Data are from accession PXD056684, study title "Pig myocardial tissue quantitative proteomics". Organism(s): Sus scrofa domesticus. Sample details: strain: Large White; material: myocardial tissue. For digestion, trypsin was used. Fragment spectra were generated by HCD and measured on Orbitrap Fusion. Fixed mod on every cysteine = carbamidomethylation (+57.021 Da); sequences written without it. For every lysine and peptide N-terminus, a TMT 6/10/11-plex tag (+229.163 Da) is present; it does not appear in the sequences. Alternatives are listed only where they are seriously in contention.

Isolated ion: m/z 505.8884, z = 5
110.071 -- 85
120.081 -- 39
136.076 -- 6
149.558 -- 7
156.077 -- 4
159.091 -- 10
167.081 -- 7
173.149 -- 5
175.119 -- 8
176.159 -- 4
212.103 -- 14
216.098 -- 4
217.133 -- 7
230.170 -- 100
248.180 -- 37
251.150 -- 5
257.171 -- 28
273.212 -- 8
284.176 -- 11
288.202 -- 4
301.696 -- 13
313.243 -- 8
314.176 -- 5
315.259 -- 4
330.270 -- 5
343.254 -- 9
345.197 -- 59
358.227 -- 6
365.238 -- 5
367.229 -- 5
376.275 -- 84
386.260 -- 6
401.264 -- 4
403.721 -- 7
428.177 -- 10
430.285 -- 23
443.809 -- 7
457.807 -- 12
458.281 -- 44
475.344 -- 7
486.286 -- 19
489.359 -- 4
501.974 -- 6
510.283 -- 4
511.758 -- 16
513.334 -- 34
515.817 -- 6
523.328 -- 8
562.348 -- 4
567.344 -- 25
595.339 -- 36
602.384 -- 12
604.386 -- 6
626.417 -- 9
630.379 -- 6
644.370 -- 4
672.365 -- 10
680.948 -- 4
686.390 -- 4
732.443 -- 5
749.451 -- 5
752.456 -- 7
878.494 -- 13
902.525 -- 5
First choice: DLHPNTDPFKFEIHK, probability 0.99
Mods: only the fixed ones; Calculated monoisotopic mass: 2524.4047 Da; Precursor mass error: +0.4 ppm; Observed mass: 2524.406 Da
Ion assignments:
H immonium: 110.071
F immonium: 120.081
internal PN: 212.103
internal NT: 216.098
cleaved tag: 230.170
internal LH: 251.150
y2^2: 257.171
b1: 345.197
y1: 376.275
b5^2: 403.721
internal PNTD: 428.177
a2: 430.285
b2: 458.281
y8^3: 501.974
b7^2: 511.758
y2: 513.334
a3: 567.344
b3: 595.339
internal PFK: 602.384
y3: 626.417
y12^3: 644.370
internal PFKF: 749.451
y8^2: 752.456
internal PFKFE: 878.494
y5: 902.525